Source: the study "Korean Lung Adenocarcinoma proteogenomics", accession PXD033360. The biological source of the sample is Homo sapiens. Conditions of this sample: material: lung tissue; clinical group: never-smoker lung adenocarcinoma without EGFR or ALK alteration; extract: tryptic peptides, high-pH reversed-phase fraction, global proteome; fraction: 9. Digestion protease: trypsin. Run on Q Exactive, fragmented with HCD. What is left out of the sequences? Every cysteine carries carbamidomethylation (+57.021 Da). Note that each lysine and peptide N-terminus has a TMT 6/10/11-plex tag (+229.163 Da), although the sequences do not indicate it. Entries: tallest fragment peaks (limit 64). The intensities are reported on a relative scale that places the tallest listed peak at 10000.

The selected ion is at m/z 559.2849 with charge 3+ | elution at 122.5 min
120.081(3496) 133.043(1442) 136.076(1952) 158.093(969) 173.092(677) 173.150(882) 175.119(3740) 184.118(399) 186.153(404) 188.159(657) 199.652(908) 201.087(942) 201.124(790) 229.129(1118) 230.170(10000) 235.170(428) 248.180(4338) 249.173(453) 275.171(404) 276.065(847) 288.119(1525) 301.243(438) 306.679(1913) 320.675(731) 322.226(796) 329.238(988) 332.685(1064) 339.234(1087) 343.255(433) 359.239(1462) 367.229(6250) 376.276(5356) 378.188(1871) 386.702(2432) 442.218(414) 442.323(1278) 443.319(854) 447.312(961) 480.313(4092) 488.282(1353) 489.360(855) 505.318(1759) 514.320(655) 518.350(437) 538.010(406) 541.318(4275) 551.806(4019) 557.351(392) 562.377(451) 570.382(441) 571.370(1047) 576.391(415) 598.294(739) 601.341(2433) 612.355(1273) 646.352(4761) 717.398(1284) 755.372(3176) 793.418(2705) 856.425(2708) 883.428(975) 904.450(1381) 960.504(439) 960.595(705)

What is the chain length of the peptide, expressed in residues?
12 residues in total.

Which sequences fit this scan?
HLCDQFSAEIAR (prob. 99%)

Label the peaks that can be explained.
120.081 imm. F | 133.043 imm. C(cam) | 158.093 y1-NH3 | 173.092 internal AE-CO | 175.119 y1 | 184.118 b1^2 | 201.087 internal AE | 229.129 y2-NH3 | 230.170 intact tag | 276.065 internal CD | 288.119 internal SAE | 320.675 b3^2 | 339.234 a1 | 359.239 y3 | 367.229 b1 | 378.188 b4^2 | 442.218 b5^2 | 480.313 b2 | 488.282 y4 | 646.352 y6 | 755.372 b4 | 793.418 y7 | 883.428 b5 | 904.450 y8-NH3

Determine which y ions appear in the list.
y1, y3, y4, y6 and y7.

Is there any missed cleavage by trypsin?
No site was missed.

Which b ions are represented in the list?
b1, b2, b3, b4 and b5.